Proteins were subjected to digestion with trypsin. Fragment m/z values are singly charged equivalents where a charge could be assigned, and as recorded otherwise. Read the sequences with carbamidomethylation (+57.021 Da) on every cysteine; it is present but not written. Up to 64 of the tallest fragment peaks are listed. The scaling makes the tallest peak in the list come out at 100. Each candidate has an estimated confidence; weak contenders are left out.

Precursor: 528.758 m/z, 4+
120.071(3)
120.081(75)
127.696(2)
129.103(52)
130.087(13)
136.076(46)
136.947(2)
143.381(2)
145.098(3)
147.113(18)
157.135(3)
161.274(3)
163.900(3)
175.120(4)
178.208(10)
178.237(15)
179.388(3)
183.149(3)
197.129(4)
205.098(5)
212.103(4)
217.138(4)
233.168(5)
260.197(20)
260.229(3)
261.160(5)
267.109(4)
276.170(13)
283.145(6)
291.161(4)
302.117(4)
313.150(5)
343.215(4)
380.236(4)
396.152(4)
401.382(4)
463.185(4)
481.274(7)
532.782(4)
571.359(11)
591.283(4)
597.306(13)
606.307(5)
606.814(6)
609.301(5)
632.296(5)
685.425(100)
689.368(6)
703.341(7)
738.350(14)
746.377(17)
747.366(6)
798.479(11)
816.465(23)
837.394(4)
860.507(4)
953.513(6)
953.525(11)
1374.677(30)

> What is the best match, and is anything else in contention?
- FKFGEEYEEHMPNTILK | 0.99

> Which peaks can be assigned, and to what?
imm(F) = 120.081, y1-H2O = 129.103, y1-NH3 = 130.087, imm(Y) = 136.076, y1 = 147.113, int FG = 205.098, int PN = 212.103, y2 = 260.197, int EH = 267.109, b2 = 276.170, int PNT = 313.150, y6^2 = 343.215, int EEH = 396.152, int FGEE = 463.185, y9-H2O^2 = 532.782, y10-H2O^2 = 597.306, y10^2 = 606.307, b5 = 609.301, y6 = 685.425, b6 = 738.350, y7 = 816.465, y8 = 953.525, y11 = 1374.677

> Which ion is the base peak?
m/z 685.425 is due to y6, that is, the last 6 residues (PNTILK), charge 1+.

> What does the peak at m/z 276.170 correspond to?
The ion b2 gives the peak at m/z 276.170; it corresponds to the first 2 residues (FK), charge 1+.

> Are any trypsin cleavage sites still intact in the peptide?
1 altogether: after K2.

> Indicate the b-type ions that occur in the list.
b2, b5 and b6.